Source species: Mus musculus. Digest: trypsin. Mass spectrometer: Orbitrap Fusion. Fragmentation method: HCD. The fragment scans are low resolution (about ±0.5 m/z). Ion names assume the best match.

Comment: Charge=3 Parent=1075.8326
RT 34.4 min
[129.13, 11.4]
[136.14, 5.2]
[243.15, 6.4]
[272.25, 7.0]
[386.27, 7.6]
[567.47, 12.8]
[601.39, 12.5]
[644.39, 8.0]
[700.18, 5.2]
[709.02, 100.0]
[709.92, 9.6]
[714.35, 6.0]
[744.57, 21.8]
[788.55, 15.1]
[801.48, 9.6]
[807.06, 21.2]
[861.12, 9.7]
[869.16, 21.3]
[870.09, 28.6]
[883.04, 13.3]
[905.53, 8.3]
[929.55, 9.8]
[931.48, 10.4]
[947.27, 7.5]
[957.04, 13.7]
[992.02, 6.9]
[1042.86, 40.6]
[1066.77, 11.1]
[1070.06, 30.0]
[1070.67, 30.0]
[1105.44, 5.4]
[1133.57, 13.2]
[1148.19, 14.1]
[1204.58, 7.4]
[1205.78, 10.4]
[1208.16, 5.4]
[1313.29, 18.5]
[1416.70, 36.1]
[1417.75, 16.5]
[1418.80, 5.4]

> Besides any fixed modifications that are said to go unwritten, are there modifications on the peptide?
None to report.

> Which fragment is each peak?
272.25 → y2
386.27 → y3
714.35 → y6
801.48 → y7
929.55 → y8
1133.57 → y10
567.47 → y10^2+
1416.70 → y13
709.02 → y13^2+
744.57 → y14^2+
883.04 → y16^2+
947.27 → y17^2+
1148.19 → y20^2+
1205.78 → y21^2+
1313.29 → y23^2+
243.15 → b2
601.39 → b6
931.48 → b9
1204.58 → b11
788.55 → b14^2+
870.09 → b15^2+
905.53 → b16^2+
861.12 → b15-H2O^2+
1066.77 → b20-H2O^2+
1070.06 → precursor-H2O^3+
136.14 → imm Y
1417.75 → y13 isotope

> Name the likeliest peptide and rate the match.
1) KNASSISQDSWEQNYAPGEGFQSAKENPR | 0.99

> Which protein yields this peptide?
Partitioning defective 3 homolog (Pard3, Q99NH2), residues 1224 to 1252.

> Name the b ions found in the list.
b2, b6, b9, b11, b14, b15 and b16.

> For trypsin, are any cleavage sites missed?
2 skipped, after K1 and K25.

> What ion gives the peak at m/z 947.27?
That peak, m/z 947.27, is y17^2+: the last 17 residues (QNYAPGEGFQSAKENPR), charge 2+.